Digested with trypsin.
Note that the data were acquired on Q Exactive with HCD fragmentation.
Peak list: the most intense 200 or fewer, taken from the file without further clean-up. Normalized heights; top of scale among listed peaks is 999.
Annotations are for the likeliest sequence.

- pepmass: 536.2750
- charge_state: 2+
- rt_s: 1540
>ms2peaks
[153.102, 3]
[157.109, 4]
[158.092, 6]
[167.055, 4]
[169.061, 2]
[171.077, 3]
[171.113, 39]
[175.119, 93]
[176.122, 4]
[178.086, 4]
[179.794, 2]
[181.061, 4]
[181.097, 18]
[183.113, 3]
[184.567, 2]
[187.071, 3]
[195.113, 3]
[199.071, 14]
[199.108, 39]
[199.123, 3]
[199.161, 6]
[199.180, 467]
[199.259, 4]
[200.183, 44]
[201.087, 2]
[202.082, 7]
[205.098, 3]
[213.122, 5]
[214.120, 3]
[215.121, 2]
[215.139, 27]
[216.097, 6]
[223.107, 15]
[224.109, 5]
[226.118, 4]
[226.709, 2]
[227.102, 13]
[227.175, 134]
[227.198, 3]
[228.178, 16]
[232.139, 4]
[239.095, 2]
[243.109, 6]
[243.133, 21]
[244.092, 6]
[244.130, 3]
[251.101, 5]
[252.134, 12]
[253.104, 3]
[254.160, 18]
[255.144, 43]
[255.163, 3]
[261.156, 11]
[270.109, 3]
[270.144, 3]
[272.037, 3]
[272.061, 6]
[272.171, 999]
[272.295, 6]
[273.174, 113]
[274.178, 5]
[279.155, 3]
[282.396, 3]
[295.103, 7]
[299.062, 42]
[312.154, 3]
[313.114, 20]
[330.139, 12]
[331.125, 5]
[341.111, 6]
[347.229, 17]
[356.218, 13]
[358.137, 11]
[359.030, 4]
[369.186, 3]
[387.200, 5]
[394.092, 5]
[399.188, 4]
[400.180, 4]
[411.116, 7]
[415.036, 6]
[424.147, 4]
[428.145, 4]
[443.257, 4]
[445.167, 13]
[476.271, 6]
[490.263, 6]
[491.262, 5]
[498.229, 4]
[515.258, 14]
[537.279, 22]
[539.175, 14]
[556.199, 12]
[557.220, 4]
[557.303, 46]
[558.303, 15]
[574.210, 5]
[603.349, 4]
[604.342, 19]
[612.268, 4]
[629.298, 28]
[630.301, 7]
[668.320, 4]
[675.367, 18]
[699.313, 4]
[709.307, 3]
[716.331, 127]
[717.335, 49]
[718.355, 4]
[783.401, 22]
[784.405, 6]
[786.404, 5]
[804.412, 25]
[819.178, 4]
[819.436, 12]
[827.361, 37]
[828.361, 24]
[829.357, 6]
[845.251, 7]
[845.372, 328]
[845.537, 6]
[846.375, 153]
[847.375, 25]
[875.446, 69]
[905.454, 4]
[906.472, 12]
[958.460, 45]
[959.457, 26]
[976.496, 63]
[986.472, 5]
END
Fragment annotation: 175.119 y1 +R, 272.171 y2 +P, 387.200 y3 +D, 515.258 y4 +Q, 629.298 y5 +N, 716.331 y6 +S, 845.372 y7 +E, 958.460 y8 +I, 227.175 b2 +LI, 356.218 b3 +E, 157.109 y1-H2O, 158.092 y1-NH3, 254.160 y2-H2O, 255.144 y2-NH3, 369.186 y3-H2O, 498.229 y4-NH3, 612.268 y5-NH3, 827.361 y7-H2O, 668.320 b6-NH3, 199.180 a2, 202.082 SN internal, 215.139 IE-CO internal, 216.097 QD-CO internal, 243.109 NQ internal, 243.133 IE internal, 244.092 QD internal, 313.114 ESN-H2O internal, 330.139 SNQ internal, 331.125 ESN internal, 358.137 NQD internal, 445.167 SNQD internal, 176.122 y1 iso1, 200.183 a2 iso1, 228.178 b2 iso1, 255.163 y2-H2O iso1, 273.174 y2 iso1, 274.178 y2 iso2, 630.301 y5 iso1, 717.335 y6 iso1, 828.361 y7-H2O iso1, 829.357 y7-H2O iso2, 846.375 y7 iso1, 847.375 y7 iso2, 959.457 y8 iso1
Candidate: LIESNQDPR (confidence 99%)
Formula: C44H74N14O17 | Share of listed intensity explained: 78% | Bonds covered: 8 of 8 | Observed mass: 1070.535 Da | Residues the ladder does not order: none